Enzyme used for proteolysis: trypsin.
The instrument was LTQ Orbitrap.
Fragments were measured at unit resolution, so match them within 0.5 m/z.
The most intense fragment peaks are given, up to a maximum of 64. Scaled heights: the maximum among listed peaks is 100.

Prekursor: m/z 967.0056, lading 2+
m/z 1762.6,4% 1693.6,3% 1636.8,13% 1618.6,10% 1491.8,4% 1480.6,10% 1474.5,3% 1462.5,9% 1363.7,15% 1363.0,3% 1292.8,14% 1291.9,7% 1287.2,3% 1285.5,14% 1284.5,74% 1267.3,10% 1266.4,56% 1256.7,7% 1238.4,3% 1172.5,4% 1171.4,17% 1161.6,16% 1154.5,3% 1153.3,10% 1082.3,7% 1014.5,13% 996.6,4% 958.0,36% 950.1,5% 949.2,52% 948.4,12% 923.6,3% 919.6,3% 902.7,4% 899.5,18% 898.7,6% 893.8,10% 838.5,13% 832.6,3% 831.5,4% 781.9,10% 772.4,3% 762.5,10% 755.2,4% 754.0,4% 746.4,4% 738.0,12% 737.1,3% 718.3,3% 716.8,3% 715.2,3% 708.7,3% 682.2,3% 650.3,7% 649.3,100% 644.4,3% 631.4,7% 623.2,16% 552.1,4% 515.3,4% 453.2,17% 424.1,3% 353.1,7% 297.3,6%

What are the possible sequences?
1. EQLAQAMFDHIPVGVGSK[+6.0201] (confidence 99%)

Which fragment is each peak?
297.3	y3
353.1	b3-H2O
424.1	b4-H2O
453.2	y5
552.1	b5-H2O
623.2	b6-H2O
631.4	y7-H2O
649.3	y7
650.3	y7+i
746.4	y14(2+)
762.5	y8
772.4	b7
781.9	y15(2+)
838.5	y16(2+) or b16-H2O(2+)
899.5	y9
919.6	b8
958.0	precursor-H2O(2+)
996.6	y10-H2O
1014.5	y10
1153.3	b10-H2O
1161.6	y11
1171.4	b10
1172.5	b10+i
1256.7	a11
1266.4	b11-H2O
1267.3	b11-H2O+i
1284.5	b11
1285.5	b11+i
1292.8	y12
1363.7	y13
1462.5	b13-H2O
1480.6	b13
1491.8	y14
1618.6	b15-H2O
1636.8	b15

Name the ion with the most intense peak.
The peak at m/z 649.3 is the ion y7, which here means the last 7 residues (PVGVGSK), charge 1+.

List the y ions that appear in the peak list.
y3, y5, y7, y8, y9, y10, y11, y12, y13, y14 and y15.